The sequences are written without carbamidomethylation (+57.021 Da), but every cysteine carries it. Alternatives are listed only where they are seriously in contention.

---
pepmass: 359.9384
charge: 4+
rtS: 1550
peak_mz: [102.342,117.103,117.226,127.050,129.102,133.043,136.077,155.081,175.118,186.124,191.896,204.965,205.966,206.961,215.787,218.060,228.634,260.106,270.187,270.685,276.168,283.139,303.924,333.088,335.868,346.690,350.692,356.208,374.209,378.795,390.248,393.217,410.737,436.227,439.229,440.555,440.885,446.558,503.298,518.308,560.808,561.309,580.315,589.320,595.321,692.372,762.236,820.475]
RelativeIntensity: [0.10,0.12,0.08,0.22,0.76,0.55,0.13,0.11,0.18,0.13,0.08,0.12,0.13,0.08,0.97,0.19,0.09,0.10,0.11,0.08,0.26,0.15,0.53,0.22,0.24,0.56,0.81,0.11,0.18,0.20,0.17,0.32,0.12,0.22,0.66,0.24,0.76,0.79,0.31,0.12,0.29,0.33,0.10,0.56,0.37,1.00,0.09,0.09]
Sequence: VCGN(deam)GKKPGVYTR
P(correct): 98%
Calculated mass: 1435.7242 Da
Mass error: +0.2 ppm
Backbone bonds with an ion: 10 of 12
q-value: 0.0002
Order not fixed by the main ion series: G5-K6, G9-V10
Annotation: 692.372 (y6), 446.558 (y12+++), 439.229 (y3), 589.320 (y11++), 346.690 (y6++), 133.043 (imm(C(cam))), 595.321 (y5), 561.309 (y10++ isotope), 393.217 (y11+++), 503.298 (y9++), 560.808 (y10++), 276.168 (y2), 335.868 (y9+++), 333.088 (int. CGN(deam)), 218.060 (int. CG), 374.209 (y10+++), 175.118 (y1), 136.077 (imm(Y)), 186.124 (int. GK), 410.737 (y7++), 155.081 (int. PG), 260.106 (b2), 580.315 (y11-H2O++), 820.475 (y7)

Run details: The sample is from Mus musculus. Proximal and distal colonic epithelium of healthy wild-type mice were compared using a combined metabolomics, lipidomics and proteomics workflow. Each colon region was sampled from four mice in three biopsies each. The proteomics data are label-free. Sample conditions: genotype: wild type; health: healthy. The digest was prepared with trypsin. Note that the data were acquired on Q Exactive HF-X with HCD fragmentation.